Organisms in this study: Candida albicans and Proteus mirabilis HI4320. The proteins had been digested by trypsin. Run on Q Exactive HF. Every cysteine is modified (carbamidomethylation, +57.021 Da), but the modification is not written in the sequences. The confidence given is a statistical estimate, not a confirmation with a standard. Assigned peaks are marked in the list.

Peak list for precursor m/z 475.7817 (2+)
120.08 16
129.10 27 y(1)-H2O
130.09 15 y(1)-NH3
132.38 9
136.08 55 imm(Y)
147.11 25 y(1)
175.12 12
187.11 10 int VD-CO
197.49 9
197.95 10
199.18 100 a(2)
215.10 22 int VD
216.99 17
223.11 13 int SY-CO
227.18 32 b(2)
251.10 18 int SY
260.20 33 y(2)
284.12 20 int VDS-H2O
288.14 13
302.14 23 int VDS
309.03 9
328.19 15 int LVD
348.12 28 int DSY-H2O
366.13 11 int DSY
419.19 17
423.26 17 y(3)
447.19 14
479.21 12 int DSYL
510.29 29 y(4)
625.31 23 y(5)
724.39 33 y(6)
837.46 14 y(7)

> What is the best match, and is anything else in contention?
LLVDSYLK
Estimated confidence: secure

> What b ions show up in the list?
b2.

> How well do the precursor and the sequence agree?
Calculated m/z: 475.7815; error: +0.4 ppm.

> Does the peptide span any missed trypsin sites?
Zero.